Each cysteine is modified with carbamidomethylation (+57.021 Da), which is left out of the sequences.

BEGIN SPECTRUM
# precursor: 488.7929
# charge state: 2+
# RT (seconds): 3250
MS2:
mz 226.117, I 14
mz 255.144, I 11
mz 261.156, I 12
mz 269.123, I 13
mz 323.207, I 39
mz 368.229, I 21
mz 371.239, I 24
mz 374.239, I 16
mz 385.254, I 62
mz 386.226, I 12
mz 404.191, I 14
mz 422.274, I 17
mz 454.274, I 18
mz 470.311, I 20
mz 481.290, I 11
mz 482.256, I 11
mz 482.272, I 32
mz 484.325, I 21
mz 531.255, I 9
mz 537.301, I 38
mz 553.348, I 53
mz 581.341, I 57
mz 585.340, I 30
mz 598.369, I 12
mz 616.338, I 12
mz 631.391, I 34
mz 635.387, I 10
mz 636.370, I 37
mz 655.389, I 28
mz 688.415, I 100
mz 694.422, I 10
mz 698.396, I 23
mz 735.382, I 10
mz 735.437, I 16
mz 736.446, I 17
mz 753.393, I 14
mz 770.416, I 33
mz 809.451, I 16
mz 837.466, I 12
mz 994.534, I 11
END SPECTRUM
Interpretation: QIVVYINK, probability 99%
Elemental formula: C46H77N11O12
Monoisotopic mass: 975.5753 Da
Error: -4.2 ppm
Matched intensity: 22%
Bond coverage: 5 of 7
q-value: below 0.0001
Source protein: Elongation factor Tu, mitochondrial (tuf1, Q9Y700)
Residues whose order the peaks leave open: Q1-I2, N7-K8
Assignments: 323.207: b3-H2O, 537.301: y4, 636.370: y5, 585.340: b5-H2O, 422.274: b4-H2O, 735.437: y6, 374.239: y3, 261.156: y2

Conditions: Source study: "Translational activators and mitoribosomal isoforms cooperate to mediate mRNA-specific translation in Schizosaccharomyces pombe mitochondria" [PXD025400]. Species sampled: Schizosaccharomyces pombe 927. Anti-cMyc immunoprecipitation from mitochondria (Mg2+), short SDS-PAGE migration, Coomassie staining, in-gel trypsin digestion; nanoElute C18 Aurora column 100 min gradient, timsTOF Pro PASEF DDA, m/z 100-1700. Recorded for this sample: material: mitochondria; extract: anti-cMyc immunoprecipitate. The protease used was trypsin. The data come from timsTOF Pro.